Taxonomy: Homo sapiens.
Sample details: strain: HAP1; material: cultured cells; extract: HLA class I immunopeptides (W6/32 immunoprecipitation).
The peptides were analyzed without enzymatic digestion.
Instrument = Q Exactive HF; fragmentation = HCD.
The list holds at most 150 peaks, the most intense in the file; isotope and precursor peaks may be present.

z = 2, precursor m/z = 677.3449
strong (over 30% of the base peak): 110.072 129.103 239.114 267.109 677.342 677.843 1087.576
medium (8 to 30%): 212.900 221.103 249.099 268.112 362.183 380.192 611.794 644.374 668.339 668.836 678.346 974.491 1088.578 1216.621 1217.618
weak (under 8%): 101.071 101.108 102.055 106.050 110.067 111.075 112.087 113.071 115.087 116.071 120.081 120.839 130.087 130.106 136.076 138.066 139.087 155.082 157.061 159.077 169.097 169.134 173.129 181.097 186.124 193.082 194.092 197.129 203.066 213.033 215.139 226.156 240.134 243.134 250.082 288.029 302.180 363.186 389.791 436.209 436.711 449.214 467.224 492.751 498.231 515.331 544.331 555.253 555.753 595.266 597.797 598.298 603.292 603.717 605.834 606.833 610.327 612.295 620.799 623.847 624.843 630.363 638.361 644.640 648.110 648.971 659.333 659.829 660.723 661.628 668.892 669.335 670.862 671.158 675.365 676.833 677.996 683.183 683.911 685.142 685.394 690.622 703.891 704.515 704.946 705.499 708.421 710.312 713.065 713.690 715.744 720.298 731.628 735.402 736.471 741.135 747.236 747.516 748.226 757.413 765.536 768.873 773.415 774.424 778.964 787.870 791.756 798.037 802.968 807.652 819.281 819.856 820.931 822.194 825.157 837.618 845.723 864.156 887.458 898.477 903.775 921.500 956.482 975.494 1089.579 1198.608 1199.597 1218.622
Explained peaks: 515.331 = y4, 644.374 = y5, 773.415 = y6, 887.458 = y7, 974.491 = y8, 1087.576 = y9, 1216.621 = y10, 267.109 = b2, 380.192 = b3, 467.224 = b4, 710.312 = b6, 498.231 = b8++, 555.253 = b9++, 611.794 = b10++, 956.482 = y8-H2O, 1198.608 = y10-H2O, 1199.597 = y10-NH3, 249.099 = b2-H2O, 362.183 = b3-H2O, 449.214 = b4-H2O, 239.114 = a2, 668.339 = precursor-H2O++, 677.342 = precursor++, 215.139 = internal EL-CO, 243.134 = internal EL, 102.055 = immonium E, 110.072 = immonium H, 112.087 = immonium R-NH3, 111.075 = immonium H M+1, 268.112 = b2 M+1, 363.186 = b3-H2O M+1, 555.753 = b9++ M+1, 612.295 = b10++ M+1, 668.836 = precursor-H2O++ M+1, 669.335 = precursor-H2O++ M+2, 677.843 = precursor++ M+1, 678.346 = precursor++ M+2, 774.424 = y6 M+1, 975.494 = y8 M+1, 1088.578 = y9 M+1, 1089.579 = y9 M+2, 1217.618 = y10 M+1, 1218.622 = y10 M+2
Peptide call: HELSNEERNLL
Certainty: near certain, 99%
Modifications: none | Theoretical neutral mass: 1352.6684 Da | Error: +5.0 ppm | Share of listed intensity explained: 61% | Protein: 14-3-3 protein beta/alpha (YWHAB, P31946) | Protein positions: 36-46 | Protein's organism: Homo sapiens | Precursor neutral mass: 1352.675 Da